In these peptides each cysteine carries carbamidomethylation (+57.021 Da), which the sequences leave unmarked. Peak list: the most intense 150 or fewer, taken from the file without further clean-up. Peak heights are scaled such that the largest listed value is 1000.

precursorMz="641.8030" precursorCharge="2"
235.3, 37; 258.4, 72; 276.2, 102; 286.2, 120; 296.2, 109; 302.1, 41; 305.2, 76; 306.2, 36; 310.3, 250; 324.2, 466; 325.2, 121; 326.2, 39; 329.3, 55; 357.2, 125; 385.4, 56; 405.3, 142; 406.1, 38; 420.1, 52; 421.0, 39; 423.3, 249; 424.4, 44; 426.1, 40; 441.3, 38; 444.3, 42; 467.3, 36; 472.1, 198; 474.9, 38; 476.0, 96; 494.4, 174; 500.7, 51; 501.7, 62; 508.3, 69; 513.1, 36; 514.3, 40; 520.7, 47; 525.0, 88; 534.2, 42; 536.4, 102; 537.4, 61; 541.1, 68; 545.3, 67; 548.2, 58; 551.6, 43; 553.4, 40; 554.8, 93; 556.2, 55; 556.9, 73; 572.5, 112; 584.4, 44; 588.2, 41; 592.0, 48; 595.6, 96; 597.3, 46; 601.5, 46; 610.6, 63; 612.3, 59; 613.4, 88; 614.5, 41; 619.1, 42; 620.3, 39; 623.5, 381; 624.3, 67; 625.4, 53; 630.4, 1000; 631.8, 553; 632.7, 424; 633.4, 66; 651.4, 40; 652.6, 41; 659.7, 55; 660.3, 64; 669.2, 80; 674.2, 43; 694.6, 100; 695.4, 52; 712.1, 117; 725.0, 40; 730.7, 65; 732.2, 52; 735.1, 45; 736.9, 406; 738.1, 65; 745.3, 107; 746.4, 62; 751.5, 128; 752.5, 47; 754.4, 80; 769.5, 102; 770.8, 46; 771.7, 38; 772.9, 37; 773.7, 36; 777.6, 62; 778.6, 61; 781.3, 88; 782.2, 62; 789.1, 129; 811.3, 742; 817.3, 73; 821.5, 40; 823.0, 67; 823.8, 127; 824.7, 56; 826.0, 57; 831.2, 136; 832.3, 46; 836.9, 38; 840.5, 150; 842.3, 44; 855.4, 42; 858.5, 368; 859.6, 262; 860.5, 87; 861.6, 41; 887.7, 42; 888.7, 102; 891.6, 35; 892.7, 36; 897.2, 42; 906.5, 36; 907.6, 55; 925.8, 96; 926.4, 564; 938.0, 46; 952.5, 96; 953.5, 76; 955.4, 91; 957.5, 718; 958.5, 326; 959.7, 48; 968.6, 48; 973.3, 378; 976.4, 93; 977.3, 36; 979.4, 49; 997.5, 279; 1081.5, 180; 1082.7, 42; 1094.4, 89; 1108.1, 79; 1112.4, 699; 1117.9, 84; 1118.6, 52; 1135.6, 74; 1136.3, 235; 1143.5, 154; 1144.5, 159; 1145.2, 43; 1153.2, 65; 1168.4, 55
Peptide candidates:
* GIDADGMEALYK	0.99
Mods: none
Calculated monoisotopic mass: 1281.5911 Da
Error: +0.3 ppm
Bonds covered: 11 of 11
Measured neutral mass: 1281.591 Da
Ions assigned: 310.3 y2 +YK, 423.3 y3 +L, 494.4 y4 +A, 623.5 y5 +E, 754.4 y6 +M, 811.3 y7 +G, 926.4 y8 +D, 997.5 y9 +A, 1112.4 y10 +D, 613.4 y11(2+) +I, 286.2 b3 +GID, 357.2 b4 +A, 472.1 b5 +D, 660.3 b7 +GM, 789.1 b8 +E, 973.3 b10 +AL, 1136.3 b11 +Y, 405.3 y3-18, 1094.4 y10-18, 842.3 b9-18, 955.4 b10-18, 406.1 y3-18 iso1, 424.4 y3 iso1, 624.3 y5 iso1

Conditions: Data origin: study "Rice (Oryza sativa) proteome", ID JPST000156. Material from Oryza sativa was analysed. Sample details: material: undifferentiated cultured cells; extract: tryptic digest. Protein cleavage by trypsin. For these measurements the instrument was LTQ Orbitrap. Expect fragment mass errors of up to 0.5 m/z.